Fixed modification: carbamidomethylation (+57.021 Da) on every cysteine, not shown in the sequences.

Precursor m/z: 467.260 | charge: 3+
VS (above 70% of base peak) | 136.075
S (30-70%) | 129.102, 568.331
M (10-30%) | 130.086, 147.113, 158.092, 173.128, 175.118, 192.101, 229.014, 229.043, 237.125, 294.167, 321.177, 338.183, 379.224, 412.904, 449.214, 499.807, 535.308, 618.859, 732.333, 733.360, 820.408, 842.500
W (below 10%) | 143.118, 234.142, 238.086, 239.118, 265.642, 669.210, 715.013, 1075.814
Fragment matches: 147.113 -> y1+ | 234.142 -> y2+ | 321.177 -> y3+ | 535.308 -> y5+ | 842.500 -> y8+ | 499.807 -> y9++ | 568.331 -> y10++ | 379.224 -> y10+++ | 618.859 -> y11++ | 412.904 -> y11+++ | 129.102 -> y1-H2O+ | 130.086 -> y1-NH3+ | 237.125 -> a2+ | 294.167 -> internal-HR | 136.075 -> imm Y
Candidate: YTHRPPITISSK
Confidence in the match: firm
Other contenders: none
Calculated mass: 1398.7619 Da; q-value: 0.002; Source protein: Neurofilament medium polypeptide (NEFM, P07197); Protein positions: 424-435; Measured neutral mass: 1398.758 Da; Termini: one end was not made by the enzyme; Order not fixed by the main ion series: P5-I7, T8-I9

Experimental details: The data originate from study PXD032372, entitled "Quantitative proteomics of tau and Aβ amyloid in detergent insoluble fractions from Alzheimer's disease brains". Species: Homo sapiens. Sample conditions: material: frontal cortex; clinical group: Alzheimer's disease. Enzyme used for proteolysis: trypsin. The fragmentation method was HCD, and the measurements were made on Orbitrap Eclipse.